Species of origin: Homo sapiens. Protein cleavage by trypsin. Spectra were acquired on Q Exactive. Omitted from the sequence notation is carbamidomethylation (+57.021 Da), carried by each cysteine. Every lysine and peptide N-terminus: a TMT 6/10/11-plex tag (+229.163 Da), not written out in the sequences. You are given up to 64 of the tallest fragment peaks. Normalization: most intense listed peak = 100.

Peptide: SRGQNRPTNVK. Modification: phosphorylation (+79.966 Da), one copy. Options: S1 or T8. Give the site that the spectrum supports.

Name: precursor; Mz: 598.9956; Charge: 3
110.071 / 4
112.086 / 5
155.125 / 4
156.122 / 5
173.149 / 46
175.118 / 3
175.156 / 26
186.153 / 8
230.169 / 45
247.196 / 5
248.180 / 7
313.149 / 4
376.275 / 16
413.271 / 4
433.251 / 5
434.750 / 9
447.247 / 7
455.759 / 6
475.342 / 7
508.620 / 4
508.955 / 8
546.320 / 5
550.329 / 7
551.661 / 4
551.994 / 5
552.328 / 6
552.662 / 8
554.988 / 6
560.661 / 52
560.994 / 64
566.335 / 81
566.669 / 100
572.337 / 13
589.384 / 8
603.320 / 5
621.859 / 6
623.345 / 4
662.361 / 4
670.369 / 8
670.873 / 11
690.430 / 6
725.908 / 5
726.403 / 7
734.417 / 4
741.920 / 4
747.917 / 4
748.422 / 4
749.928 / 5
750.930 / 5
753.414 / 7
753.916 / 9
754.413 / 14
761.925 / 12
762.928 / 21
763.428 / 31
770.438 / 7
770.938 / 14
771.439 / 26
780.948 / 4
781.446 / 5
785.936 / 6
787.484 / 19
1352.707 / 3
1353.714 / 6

The signal assigned to y9 2+ at 621.859, y4 at 690.430 and y5 at 787.484 is compatible with S1 and not with T8. It sits on S1: S[Phospho]RGQNRPTNVK.

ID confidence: 0.99
Matched peaks: y1 376.275; y2 475.342; y3 589.384; y4 690.430; y5 787.484; y9 2+ 621.859; b5-H3PO4 754.413; b6-H3PO4 2+ 455.759; prec-H3PO4 3+ 566.335; R-NH3 immonium 112.086; tag ion 230.169; prec-H3PO4 3+ M+1 566.669